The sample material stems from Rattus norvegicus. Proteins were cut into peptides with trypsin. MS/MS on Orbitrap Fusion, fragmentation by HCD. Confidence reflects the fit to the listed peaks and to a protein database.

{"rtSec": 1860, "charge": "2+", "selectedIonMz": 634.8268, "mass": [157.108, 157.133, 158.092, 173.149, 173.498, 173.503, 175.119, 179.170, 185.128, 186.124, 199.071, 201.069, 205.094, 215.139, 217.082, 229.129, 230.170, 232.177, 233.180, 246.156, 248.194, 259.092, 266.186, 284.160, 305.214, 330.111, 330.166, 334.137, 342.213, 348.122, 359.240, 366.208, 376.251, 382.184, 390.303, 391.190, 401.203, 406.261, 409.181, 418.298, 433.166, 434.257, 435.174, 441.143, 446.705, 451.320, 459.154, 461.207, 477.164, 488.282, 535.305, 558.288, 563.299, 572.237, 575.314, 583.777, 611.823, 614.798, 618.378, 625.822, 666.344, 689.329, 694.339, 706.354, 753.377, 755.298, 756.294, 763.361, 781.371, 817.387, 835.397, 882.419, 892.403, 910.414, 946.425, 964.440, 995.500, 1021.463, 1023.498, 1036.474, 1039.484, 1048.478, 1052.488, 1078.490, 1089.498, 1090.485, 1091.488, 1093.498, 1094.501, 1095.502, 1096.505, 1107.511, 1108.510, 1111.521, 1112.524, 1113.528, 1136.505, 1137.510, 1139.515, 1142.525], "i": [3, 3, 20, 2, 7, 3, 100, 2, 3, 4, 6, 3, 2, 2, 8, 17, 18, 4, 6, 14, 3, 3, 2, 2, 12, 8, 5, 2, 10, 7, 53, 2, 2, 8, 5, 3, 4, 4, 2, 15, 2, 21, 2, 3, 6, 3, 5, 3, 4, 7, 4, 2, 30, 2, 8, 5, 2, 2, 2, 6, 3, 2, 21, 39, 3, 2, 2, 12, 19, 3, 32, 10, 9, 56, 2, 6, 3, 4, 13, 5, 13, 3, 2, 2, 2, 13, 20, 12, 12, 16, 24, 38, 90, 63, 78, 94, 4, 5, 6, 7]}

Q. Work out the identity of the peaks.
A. {"157.108": "y1-18", "157.133": "internal LA-28", "158.092": "y1-17", "175.119": "y1", "185.128": "internal LA", "199.071": "internal SE-18", "217.082": "internal SE", "229.129": "y2-17", "246.156": "y2", "305.214": "intact tag", "330.111": "internal EMS-18", "330.166": "internal SEL", "342.213": "y3-17", "348.122": "internal EMS", "359.240": "y3", "401.203": "internal SELA", "406.261": "a1", "434.257": "b1", "461.207": "internal MSEL", "477.164": "internal EMSE", "488.282": "y4", "535.305": "a2", "558.288": "y5-17", "563.299": "b2", "575.314": "y5", "625.822": "precursor-18(2+)", "666.344": "a3", "689.329": "y6-17", "694.339": "b3", "706.354": "y6", "753.377": "a4", "763.361": "b4-18", "781.371": "b4", "817.387": "y7-18", "835.397": "y7", "882.419": "a5", "892.403": "b5-18", "910.414": "b5", "995.500": "a6", "1023.498": "b6"}

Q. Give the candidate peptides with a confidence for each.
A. {"(+304.21)-EEMSELAR": "confident"}

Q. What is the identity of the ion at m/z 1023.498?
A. m/z 1023.498, ion b6, the first 6 residues (EEMSEL), charge 1+.

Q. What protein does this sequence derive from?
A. Unconventional myosin-XVIIIa (Myo18a, D3ZFD0), residues 1875 to 1882; it is shared, with other genes numbering 2.